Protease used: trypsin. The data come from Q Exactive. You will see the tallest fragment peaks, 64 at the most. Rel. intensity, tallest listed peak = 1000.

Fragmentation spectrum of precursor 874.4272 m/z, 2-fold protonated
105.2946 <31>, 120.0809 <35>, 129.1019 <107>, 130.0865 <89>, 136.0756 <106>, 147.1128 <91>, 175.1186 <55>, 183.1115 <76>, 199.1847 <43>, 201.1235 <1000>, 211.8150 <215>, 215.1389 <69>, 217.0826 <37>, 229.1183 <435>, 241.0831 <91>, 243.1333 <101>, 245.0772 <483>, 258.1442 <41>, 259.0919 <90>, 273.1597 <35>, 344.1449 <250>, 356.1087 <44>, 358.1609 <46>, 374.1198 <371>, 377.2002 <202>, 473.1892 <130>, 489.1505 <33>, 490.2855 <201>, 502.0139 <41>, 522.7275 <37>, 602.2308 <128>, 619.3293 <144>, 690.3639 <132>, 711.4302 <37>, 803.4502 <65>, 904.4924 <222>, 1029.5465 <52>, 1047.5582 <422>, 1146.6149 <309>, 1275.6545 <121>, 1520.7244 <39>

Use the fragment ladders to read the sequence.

The precursor ion (m/z 874.4272, charge 2+) has a neutral mass of 1746.840 Da.

From a start of water plus a proton (19.018), the y ions read from the C-terminal end:
y1 147.1128: +128.0950 = K
y3 377.2002: +230.0874 = a gap (could be E + T, in either order)
y4 490.2855: +113.0853 = L/I
y5 619.3293: +129.0438 = E
y6 690.3639: +71.0346 = A
y7 803.4502: +113.0863 = L/I
y8 904.4924: +101.0422 = T
y9 1047.5582: +143.0658 = E(+14.02)
y10 1146.6149: +99.0567 = V
y11 1275.6545: +129.0396 = E
Subtract the last y ion from the whole peptide (MH+): 472.19 = a gap (residues unknown)

The b ions, taken from the N-terminus, build up from a proton (1.007):
b2 229.1183: +228.1110 = a gap (could be D + L/I, or E + V, or M + P, in either order)
b3 344.1449: +115.0266 = D
b4 473.1892: +129.0443 = E
b5 602.2308: +129.0416 = E

Together the steps give [228.1110]DEEVE[Methyl]TLAEL[230.0874]K, with each open stretch written as its mass. Leu and Ile weigh the same, so both are written L.

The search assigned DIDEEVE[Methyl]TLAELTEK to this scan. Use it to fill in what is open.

Gap 228.1110 -> DI (228.111)
Gap 230.0874 -> TE (230.090)
Calculated mass 1746.841 Da; observed 1746.840 Da.

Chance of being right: 90%
Explained peaks: 129.1019: y1-H2O, 130.0865: y1-NH3, 147.1128: y1, 201.1235: a2, 215.1389: TL internal, 217.0826: DE-CO internal, 229.1183: b2, 241.0831: EE-H2O internal, 243.1333: VE[Methyl] internal, 245.0772: DE internal, 258.1442: y2-H2O, 259.0919: EE internal, 344.1449: b3, 356.1087: DEE-H2O internal, 358.1609: IDE internal, 374.1198: DEE internal, 377.2002: y3, 473.1892: b4, 490.2855: y4, 602.2308: b5, 619.3293: y5, 690.3639: y6, 803.4502: y7, 904.4924: y8, 1029.5465: y9-H2O, 1047.5582: y9, 1146.6149: y10, 1275.6545: y11